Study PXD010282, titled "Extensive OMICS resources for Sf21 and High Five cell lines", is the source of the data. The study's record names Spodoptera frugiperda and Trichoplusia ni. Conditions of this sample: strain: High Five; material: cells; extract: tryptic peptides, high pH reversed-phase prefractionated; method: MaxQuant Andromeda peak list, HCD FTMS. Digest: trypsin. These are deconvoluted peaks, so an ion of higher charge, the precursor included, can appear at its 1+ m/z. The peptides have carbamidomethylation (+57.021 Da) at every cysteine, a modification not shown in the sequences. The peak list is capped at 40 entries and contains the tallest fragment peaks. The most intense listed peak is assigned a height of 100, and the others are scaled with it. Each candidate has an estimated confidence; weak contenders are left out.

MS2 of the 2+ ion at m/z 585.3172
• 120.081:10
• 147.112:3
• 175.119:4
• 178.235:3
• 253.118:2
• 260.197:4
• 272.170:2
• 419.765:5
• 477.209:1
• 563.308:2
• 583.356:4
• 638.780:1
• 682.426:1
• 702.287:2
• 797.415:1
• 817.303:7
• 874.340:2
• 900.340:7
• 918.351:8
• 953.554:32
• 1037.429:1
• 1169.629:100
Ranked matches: {"TDDRVPLPTR": "confident"}
Mods: none
Formula: C49H84N16O17
Matched intensity: 73%
Bonds covered: 6 of 9
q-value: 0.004
Source protein: Ataxin-10 (LOC113491816, A0A7E5V937)
Location: 476-485
Organism: Trichoplusia ni
Precursor neutral mass: 1168.620 Da
Order not shown by the fragments: T1-D2, P6-L7, P8-T9
Peak annotations:
175.119	y1
419.765	y7^2
583.356	y5
682.426	y6
797.415	b7
953.554	y8
1169.629	parent